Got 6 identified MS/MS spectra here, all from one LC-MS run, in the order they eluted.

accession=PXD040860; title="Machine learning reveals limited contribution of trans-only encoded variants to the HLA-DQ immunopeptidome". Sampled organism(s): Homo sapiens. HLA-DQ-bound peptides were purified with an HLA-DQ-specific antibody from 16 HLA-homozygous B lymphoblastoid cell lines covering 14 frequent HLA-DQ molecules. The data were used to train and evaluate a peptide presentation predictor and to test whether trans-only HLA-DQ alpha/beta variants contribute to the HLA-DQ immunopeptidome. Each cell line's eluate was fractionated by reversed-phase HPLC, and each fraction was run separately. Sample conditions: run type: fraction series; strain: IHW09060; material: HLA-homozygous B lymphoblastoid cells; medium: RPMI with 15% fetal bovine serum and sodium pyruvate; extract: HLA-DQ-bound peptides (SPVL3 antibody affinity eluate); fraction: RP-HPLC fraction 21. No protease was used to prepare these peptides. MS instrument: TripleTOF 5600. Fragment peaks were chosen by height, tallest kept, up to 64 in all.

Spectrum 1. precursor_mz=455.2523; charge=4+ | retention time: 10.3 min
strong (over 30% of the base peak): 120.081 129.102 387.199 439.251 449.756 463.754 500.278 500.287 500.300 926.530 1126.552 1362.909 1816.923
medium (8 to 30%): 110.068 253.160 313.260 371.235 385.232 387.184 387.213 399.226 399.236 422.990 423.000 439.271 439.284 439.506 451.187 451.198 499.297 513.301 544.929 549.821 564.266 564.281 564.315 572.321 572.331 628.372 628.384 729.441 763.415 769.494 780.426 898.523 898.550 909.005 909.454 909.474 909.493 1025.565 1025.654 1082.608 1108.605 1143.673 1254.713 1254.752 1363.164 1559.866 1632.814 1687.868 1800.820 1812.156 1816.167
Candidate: LERLREEVTKLRM[+15.9949]E - probable, 90%
Chemical formula: C76H136N24O25S; Precursor error: -1.6 ppm; Share of listed intensity explained: 35%; Protein: Low affinity immunoglobulin epsilon Fc receptor (FCER2, P06734); Position in protein: 138-151; Species: Homo sapiens; Neutral mass: 1816.980 Da
Explained peaks: 451.198 y3+ +RM[+15.9949]E | 564.281 y4+ +L | 399.236 b3+ +LER | 926.530 b7+ | 463.754 b7++ | 1025.565 b8+ +V | 513.301 b8++ | 1254.713 b10+ +TK | 387.199 y3-CH4SO+ | 500.287 y4-CH4SO+ | 628.384 y5-CH4SO+ | 1687.868 y13-NH3+ | 780.426 b6-NH3+ | 909.474 b7-NH3+ | 1108.605 b9-H2O+ | 371.235 a3+ | 898.523 a7+ | 439.251 parent-CH4SO++++ | 909.493 parent++ | 439.506 parent-CH4SO++++ isotope

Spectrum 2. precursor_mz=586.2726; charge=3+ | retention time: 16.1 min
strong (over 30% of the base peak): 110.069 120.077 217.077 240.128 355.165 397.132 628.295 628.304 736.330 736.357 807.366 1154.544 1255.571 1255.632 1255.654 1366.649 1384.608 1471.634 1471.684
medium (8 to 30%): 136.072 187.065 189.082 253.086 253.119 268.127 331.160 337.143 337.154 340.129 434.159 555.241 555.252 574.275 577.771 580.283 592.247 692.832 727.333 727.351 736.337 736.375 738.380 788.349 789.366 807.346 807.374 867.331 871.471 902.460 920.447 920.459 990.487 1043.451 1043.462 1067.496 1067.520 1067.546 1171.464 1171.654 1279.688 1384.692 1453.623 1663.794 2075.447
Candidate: EGVSETSFLSKSDHSF - confident, 99%
Chemical formula: C76H113N19O29; Precursor error: +0.5 ppm; Share of listed intensity explained: 44%; Neutral mass: 1755.796 Da
Explained peaks: 253.119 y2+ +SF | 592.247 y5+ +SDH | 807.366 y7+ +SK | 920.447 y8+ +L | 1067.520 y9+ +F | 1154.544 y10+ +S | 577.771 y10++ | 1255.571 y11+ +T | 628.304 y11++ | 1384.608 y12+ +E | 692.832 y12++ | 1471.684 y13+ +S | 736.337 y13++ | 187.065 b2+ +EG | 789.366 y7-H2O+ | 902.460 y8-H2O+ | 1366.649 y12-H2O+ | 1453.623 y13-H2O+ | 727.333 y13-H2O++ | 268.127 b3-H2O+ | 355.165 b4-H2O+ | 574.275 b11-H2O++ | 580.283 parent-H2O+++ | 331.160 internal-KSD | 340.129 internal-SDH | 110.069 imm H

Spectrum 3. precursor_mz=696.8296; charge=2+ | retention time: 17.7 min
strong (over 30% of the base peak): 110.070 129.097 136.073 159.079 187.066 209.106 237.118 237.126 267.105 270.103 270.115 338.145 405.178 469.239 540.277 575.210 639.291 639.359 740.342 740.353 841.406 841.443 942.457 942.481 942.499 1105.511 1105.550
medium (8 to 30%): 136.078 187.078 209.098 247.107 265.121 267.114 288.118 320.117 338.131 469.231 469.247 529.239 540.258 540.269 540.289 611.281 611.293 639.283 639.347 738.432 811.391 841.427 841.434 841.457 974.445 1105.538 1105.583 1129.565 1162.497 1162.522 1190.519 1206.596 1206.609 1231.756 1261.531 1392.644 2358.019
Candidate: GETYTCVVAHEAL - confident, 99%
Chemical formula: C60H93N15O21S; Precursor error: +4.0 ppm; Share of listed intensity explained: 31%; Protein: Immunoglobulin heavy constant mu (IGHM, P01871); Position in protein: 408-420; Species: Homo sapiens; Neutral mass: 1391.645 Da
Explained peaks: 469.239 y4+ | 540.277 y5+ +A | 639.347 y6+ +V | 738.432 y7+ +V | 841.427 y8+ +C | 942.481 y9+ +T | 1105.538 y10+ +Y | 1206.596 y11+ +T | 187.066 b2+ +GE | 288.118 b3+ +T | 1190.519 b11+ | 1261.531 b12+ +A | 270.103 b3-H2O+ | 159.079 a2+ | 1162.522 a11+ | 1392.644 parent+ | 338.145 internal-AHE | 110.070 imm H | 136.078 imm Y

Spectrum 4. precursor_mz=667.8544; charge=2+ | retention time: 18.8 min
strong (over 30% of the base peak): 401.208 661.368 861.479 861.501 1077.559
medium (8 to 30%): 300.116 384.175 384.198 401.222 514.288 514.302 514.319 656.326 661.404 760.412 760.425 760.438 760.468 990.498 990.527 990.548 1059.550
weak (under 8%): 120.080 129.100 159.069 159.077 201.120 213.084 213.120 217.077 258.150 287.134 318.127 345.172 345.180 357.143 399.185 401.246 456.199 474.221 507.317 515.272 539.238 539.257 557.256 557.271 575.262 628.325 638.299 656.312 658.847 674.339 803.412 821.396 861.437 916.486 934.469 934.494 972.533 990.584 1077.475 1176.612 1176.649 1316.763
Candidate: TGVSETVFLPRE - confident, 99%
Chemical formula: C59H95N15O20; Precursor error: +4.8 ppm; Share of listed intensity explained: 62%; Protein: HLA class II histocompatibility antigen, DR alpha chain (HLA-DRA, P01903); Position in protein: 155-166; Species: Homo sapiens; Neutral mass: 1333.694 Da
Explained peaks: 401.208 y3+ +PRE | 514.302 y4+ +L | 661.368 y5+ +F | 760.438 y6+ +V | 861.479 y7+ +T | 990.527 y8+ +E | 1077.559 y9+ +S | 1176.612 y10+ +V | 159.077 b2+ +TG | 258.150 b3+ +V | 345.180 b4+ +S | 474.221 b5+ +E | 575.262 b6+ +T | 674.339 b7+ +V | 821.396 b8+ +F | 934.494 b9+ +L | 287.134 y2-NH3+ | 384.198 y3-NH3+ | 972.533 y8-H2O+ | 1059.550 y9-H2O+ | 456.199 b5-H2O+ | 557.256 b6-H2O+ | 656.326 b7-H2O+ | 803.412 b8-H2O+ | 916.486 b9-H2O+ | 658.847 parent-H2O++ | 201.120 internal-TV | 300.116 internal-SET-H2O | 318.127 internal-SET | 514.319 internal-FLPR | 120.080 imm F

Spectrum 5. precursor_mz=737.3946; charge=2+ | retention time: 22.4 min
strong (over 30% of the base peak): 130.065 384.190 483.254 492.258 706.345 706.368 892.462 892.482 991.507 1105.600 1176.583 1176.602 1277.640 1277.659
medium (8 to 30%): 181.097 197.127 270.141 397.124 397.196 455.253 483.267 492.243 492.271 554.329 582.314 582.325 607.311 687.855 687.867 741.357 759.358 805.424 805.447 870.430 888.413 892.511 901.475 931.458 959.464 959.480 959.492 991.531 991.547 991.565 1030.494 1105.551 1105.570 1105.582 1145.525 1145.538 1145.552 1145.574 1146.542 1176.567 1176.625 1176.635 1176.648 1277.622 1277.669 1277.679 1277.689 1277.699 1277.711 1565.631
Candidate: VPTANVSVVDLTCR - confident, 99%
Chemical formula: C62H108N18O21S; Precursor error: +6.1 ppm; Share of listed intensity explained: 34%; Protein: Glyceraldehyde-3-phosphate dehydrogenase (GAPDH, P04406); Position in protein: 235-248; Species: Homo sapiens; Neutral mass: 1472.775 Da
Explained peaks: 492.258 y4+ | 706.345 y6+ +VD | 805.424 y7+ +V | 892.462 y8+ +S | 991.531 y9+ +V | 1105.570 y10+ +N | 1176.602 y11+ +A | 1277.659 y12+ +T | 687.855 y13++ +P | 197.127 b2+ +VP | 483.254 b5+ +TAN | 582.325 b6+ +V | 554.329 a6+ | 270.141 internal-PTA | 384.190 internal-PTAN

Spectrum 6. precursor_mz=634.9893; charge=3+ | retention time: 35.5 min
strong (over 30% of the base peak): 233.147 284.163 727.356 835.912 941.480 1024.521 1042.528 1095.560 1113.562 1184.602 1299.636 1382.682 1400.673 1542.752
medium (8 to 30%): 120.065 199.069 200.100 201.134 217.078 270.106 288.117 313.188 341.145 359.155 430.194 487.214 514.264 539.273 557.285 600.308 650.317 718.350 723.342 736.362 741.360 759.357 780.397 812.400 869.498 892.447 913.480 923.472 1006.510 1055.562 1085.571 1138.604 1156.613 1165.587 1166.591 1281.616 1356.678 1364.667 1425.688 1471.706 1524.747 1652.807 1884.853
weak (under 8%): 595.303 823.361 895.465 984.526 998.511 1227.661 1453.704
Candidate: QIATEKQDLEAEVSQLT - confident, 99%
Chemical formula: C80H135N21O32; Precursor error: -6.4 ppm; Share of listed intensity explained: 22%; Protein: Protein diaphanous homolog 1 (DIAPH1, O60610); Position in protein: 529-545; Species: Homo sapiens; Neutral mass: 1901.946 Da
Explained peaks: 120.065 y1+ +T | 233.147 y2+ +L | 313.188 b3+ +QIA | 514.264 b9++ | 1156.613 b10+ +E | 1227.661 b11+ +A | 1356.678 b12+ +E | 1542.752 b14+ +VS | 835.912 b15++ +Q | 892.447 b16++ +L | 1471.706 y13-H2O+ | 736.362 y13-H2O++ | 1138.604 b10-H2O+ | 1524.747 b14-H2O+ | 1652.807 b15-H2O+